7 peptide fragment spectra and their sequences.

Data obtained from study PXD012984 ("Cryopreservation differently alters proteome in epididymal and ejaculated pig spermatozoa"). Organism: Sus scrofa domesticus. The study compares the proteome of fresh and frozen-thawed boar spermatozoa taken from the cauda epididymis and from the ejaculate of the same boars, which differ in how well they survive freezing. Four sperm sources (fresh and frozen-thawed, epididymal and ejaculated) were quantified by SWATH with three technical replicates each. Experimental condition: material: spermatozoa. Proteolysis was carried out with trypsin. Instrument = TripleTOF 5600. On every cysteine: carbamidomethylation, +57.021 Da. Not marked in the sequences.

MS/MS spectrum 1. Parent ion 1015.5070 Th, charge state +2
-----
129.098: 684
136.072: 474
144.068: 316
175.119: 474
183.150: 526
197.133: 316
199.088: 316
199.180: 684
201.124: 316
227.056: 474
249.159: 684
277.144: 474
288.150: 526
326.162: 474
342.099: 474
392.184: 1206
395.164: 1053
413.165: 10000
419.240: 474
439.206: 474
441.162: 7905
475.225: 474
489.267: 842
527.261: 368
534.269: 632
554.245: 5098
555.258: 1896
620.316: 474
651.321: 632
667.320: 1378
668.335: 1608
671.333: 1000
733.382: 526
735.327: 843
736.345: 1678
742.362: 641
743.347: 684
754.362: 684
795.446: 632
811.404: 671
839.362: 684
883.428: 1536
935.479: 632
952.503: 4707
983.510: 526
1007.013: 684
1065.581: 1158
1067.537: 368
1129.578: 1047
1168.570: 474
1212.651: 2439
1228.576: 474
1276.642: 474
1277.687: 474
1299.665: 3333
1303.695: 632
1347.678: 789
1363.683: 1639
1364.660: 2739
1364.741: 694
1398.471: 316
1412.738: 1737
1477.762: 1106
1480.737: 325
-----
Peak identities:
- y1 +R, 175.119
- y5, 735.327
- y9, 1129.578
- y10 +F, 1276.642
- y11 +S, 1363.683
- b3 +(pyro)-QDD, 342.099
- b4 +V, 441.162
- b5 +L, 554.245
- b6 +I, 667.320
- b7 +S, 754.362
- y4-CH4SO, 534.269
- y6-CH4SO, 742.362
- y8-CH4SO, 952.503
- y9-CH4SO, 1065.581
- y10-CH4SO, 1212.651
- b7-H2O, 736.345
- b8-H2O, 883.428
- b12-H2O, 1277.687
- a4, 413.165
- parent-CH4SO²⁺, 983.510
- PLAH internal, 419.240
Sequence: (pyro)-QDDVLISFLPLAHM(ox)FER (0.99)
Share of listed intensity explained: 57% | Cleavages seen: 8 of 16 | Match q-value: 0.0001 | Order taken from the database: Q1-D3, L9-A12, H13-E16

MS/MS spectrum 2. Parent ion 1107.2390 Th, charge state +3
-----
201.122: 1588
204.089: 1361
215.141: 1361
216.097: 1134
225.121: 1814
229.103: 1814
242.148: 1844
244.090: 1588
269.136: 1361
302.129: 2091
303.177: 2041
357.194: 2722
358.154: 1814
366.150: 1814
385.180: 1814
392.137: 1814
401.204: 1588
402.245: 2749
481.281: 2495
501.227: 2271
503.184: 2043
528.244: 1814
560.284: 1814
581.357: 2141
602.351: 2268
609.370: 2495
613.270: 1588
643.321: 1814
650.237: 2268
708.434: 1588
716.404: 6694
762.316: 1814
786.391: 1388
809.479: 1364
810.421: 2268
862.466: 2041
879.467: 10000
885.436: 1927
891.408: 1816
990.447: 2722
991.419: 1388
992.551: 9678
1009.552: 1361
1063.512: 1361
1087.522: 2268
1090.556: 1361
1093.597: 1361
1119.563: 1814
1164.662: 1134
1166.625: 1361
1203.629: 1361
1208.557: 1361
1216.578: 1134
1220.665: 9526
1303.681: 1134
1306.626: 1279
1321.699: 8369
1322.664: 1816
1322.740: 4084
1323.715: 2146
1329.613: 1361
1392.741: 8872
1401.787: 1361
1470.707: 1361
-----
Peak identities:
- y2 +QR, 303.177
- y3 +V, 402.245
- y5 +TV, 602.351
- y6 +N, 716.404
- y7 +Y, 879.467
- y8 +L, 992.551
- y10 +LD, 1220.665
- y11 +T, 1321.699
- y12 +A, 1392.741
- b2 +LQ, 242.148
- b6, 762.316
- b8 +EV, 990.447
- y9-NH3, 1090.556
- y10-NH3, 1203.629
- y11-H2O, 1303.681
- b2-NH3, 225.121
- VT internal, 201.122
- NT internal, 216.097
- QD internal, 244.090
- VTEA internal, 401.204
Sequence: LQDFEEEVKPIGNVVTEATLDLYNTVVQR (0.90)
Share of listed intensity explained: 50% | Cleavages seen: 12 of 28 | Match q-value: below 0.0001 | Order taken from the database: L1-Q2, D3-E6, E7-V8, K9-E17, L20-D21, T25-V26, Q28-R29

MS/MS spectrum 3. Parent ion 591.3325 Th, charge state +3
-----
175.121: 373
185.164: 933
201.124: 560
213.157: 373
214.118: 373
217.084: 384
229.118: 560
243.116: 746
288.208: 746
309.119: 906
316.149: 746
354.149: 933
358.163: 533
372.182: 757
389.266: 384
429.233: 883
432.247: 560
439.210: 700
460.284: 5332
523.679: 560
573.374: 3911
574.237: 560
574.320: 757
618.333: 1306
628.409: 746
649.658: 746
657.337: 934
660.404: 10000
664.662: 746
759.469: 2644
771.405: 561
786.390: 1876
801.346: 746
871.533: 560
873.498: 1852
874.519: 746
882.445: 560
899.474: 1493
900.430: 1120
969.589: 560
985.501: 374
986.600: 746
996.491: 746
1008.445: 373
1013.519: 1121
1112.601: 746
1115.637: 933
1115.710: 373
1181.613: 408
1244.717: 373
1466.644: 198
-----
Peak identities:
- y1 +R, 175.121
- y2 +L, 288.208
- y4 +AT, 460.284
- y5 +L, 573.374
- y6 +S, 660.404
- y7 +V, 759.469
- y8 +N, 873.498
- y9 +L, 986.600
- y10 +E, 1115.637
- b2 +LV, 213.157
- b4 +SE, 429.233
- b6 +VE, 657.337
- b7 +E, 786.390
- b8 +L, 899.474
- b9 +N, 1013.519
- b10 +V, 1112.601
- y9-NH3, 969.589
- y14-H2O²⁺, 771.405
- b9-NH3, 996.491
- b11-H2O, 1181.613
- a2, 185.164
- SL internal, 201.124
- NV internal, 214.118
- SE internal, 217.084
- EV internal, 229.118
- VSE internal, 316.149
- EVE internal, 358.163
Sequence: LVSEVEELNVSLATLR (0.99)
Share of listed intensity explained: 72% | Cleavages seen: 11 of 15 | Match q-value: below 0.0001 | Order taken from the database: L1-V2, S3-E4, V5-E6, A13-T14

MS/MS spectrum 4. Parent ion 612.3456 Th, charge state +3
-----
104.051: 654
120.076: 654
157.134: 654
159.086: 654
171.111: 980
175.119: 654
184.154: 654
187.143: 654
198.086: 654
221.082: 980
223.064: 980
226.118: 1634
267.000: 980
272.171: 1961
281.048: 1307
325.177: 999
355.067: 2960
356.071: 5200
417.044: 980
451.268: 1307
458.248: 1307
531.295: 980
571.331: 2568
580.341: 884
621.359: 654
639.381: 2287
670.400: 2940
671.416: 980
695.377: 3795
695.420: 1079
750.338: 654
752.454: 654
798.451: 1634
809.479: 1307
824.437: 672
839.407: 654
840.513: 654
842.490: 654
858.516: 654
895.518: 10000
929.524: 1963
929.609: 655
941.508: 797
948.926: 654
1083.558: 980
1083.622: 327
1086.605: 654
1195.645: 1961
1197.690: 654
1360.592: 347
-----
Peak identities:
- y1 +R, 175.119
- y2 +P, 272.171
- y3 +W, 458.248
- y4 +L, 571.331
- y5 +V, 670.400
- y6 +Q, 798.451
- y7 +P, 895.518
- y9 +GM, 1083.558
- b6, 639.381
- b7 +I, 752.454
- b8 +G, 809.479
- b6-H2O, 621.359
- a2, 187.143
- IG internal, 171.111
- PQ internal, 226.118
- Imm-M, 104.051
Sequence: TLDPLVIGMPQVLWPR (0.99)
Share of listed intensity explained: 44% | Cleavages seen: 10 of 15 | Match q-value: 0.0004 | Order taken from the database: T1-V6

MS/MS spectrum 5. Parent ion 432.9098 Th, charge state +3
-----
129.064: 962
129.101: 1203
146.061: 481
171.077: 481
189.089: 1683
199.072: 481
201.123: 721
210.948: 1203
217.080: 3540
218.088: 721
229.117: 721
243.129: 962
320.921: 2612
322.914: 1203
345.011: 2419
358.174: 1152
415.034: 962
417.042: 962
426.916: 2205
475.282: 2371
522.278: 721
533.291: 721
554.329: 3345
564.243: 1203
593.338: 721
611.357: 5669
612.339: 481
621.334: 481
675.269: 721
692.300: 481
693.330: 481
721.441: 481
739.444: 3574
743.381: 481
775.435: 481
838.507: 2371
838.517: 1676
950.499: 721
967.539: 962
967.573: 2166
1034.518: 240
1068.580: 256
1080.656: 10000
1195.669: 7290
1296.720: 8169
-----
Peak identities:
- y5, 554.329
- y6 +G, 611.357
- y7 +K, 739.444
- y8 +V, 838.517
- y9 +E, 967.573
- y10 +L, 1080.656
- y11 +D, 1195.669
- b2 +TD, 217.080
- b7, 743.381
- y1-H2O, 129.101
- y9-H2O²⁺, 475.282
- b2-H2O, 199.072
- b10-NH3, 1034.518
- a2, 189.089
- parent, 1296.720
- DL-CO internal, 201.123
- DL internal, 229.117
Sequence: TDLEVKGPPNVK (0.99)
Share of listed intensity explained: 66% | Cleavages seen: 7 of 11 | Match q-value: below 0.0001 | Order taken from the database: P8-K12

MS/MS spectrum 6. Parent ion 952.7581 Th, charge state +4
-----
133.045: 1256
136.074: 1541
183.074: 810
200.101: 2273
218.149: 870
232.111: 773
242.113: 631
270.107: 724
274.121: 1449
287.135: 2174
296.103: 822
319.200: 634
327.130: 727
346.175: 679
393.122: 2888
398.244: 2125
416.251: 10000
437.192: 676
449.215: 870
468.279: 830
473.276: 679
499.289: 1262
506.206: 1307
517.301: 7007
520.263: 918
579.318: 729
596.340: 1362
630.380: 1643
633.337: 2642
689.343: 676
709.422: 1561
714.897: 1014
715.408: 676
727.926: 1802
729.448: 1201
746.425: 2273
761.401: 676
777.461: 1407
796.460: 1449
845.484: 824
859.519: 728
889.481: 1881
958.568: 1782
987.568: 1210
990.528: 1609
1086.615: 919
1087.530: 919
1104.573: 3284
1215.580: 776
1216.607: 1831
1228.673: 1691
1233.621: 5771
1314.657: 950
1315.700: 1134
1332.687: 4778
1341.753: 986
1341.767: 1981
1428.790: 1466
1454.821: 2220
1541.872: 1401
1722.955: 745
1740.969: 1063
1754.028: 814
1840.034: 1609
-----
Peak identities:
- y2 +AK, 218.149
- y3 +T, 319.200
- y4 +P, 416.251
- y5 +T, 517.301
- y6 +I, 630.380
- y7 +V, 729.448
- y8 +C, 889.481
- y9 +T, 990.528
- y10 +N, 1104.573
- y11 +E, 1233.621
- y12 +V, 1332.687
- b2 +AQ, 200.101
- b3 +S, 287.135
- b17, 1740.969
- b18 +V, 1840.034
- y4-H2O, 398.244
- y5-H2O, 499.289
- y10-NH3, 1087.530
- y11-NH3, 1216.607
- y12-H2O, 1314.657
- b2-NH3, 183.074
- b3-NH3, 270.107
- b17-H2O, 1722.955
- SPG internal, 242.113
- LC internal, 274.121
- PHVD internal, 449.215
- PGSLL internal, 468.279
- PGSLLQ internal, 596.340
- PHVDAL internal, 633.337
- Imm-C(cam), 133.045
- Imm-Y, 136.074
Sequence: AQSPGSLLQLPHVDALLVLCYSIVENTCVITPTAK (0.90)
Share of listed intensity explained: 62% | Cleavages seen: 15 of 34 | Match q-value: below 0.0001 | Order taken from the database: A1-Q2, P4-L17, L19-I23, A34-K35

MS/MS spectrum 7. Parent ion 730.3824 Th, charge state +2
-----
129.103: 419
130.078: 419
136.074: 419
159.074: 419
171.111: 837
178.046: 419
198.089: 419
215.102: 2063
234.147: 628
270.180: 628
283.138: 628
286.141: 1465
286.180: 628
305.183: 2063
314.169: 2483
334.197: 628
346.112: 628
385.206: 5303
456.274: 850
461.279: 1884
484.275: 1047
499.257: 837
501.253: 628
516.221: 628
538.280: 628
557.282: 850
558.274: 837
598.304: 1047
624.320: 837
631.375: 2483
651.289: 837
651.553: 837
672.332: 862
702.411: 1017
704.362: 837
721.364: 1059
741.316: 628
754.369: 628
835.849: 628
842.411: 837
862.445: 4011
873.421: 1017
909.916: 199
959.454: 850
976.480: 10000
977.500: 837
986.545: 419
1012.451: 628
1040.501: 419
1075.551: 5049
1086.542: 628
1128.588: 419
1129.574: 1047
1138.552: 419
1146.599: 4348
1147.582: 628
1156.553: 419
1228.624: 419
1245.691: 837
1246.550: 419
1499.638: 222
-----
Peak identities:
- y2 +SK, 234.147
- y3 +A, 305.183
- y7, 631.375
- y8 +A, 702.411
- y9 +C, 862.445
- y10 +N, 976.480
- y11 +V, 1075.551
- y11²⁺, 538.280
- y12 +A, 1146.599
- b2 +VD, 215.102
- b3 +V, 314.169
- b4 +A, 385.206
- b5 +V, 484.275
- y1-H2O, 129.103
- y10-NH3, 959.454
- y12-H2O, 1128.588
- y12-NH3, 1129.574
- y13-NH3, 1228.624
- y14-NH3²⁺, 672.332
- b7-NH3, 741.316
- b12-NH3, 1138.552
- a3, 286.180
- parent-H2O²⁺, 721.364
- VA internal, 171.111
- VAV internal, 270.180
- DVA internal, 286.141
Sequence: VDVAVNCAGIGVASK (0.99)
Share of listed intensity explained: 68% | Cleavages seen: 9 of 14 | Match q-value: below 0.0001 | Order taken from the database: V1-D2, G9-V12, S14-K15